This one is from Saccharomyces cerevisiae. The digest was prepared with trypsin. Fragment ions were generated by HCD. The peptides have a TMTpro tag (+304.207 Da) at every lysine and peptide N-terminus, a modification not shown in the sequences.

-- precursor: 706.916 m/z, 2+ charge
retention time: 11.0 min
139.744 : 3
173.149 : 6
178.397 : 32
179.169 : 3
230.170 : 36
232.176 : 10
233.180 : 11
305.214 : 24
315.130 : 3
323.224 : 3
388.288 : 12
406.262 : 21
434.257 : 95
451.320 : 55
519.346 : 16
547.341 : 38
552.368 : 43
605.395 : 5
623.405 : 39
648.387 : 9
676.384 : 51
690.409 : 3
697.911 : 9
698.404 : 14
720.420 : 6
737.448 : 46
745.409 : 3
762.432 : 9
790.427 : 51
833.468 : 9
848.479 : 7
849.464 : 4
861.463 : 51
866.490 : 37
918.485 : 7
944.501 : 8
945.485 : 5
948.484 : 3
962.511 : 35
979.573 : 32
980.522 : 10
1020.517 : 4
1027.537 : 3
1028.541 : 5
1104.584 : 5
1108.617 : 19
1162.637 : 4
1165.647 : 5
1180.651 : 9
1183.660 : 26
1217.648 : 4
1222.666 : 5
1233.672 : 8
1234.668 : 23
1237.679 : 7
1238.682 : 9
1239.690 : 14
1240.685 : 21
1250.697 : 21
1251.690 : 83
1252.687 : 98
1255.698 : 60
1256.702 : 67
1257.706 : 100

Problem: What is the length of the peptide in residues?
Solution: Its length is 7 residues.

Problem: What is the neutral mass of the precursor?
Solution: The calculation (m/z − 1.00728) × 2 returns 1411.817 Da.

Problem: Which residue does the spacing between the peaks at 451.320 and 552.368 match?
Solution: Gap of 101.048 observed, consistent with residue mass 101.048 for threonine (T).

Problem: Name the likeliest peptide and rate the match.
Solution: EIENATK
How sure: confident
Competing matches: none

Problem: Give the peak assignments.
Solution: tag ion 305.214 | int. ENA 315.130 | a1 406.262 | b1 434.257 | y1 451.320 | a2 519.346 | b2 547.341 | y2 552.368 | y3-H2O 605.395 | y3 623.405 | a3 648.387 | b3 676.384 | prec-H2O²⁺ 697.911 | prec-NH3²⁺ 698.404 | y4-NH3 720.420 | y4 737.448 | a4 762.432 | b4 790.427 | a5 833.468 | y5-H2O 848.479 | y5-NH3 849.464 | b5 861.463 | y5 866.490 | b6-H2O 944.501 | b6-NH3 945.485 | b6 962.511 | y6 979.573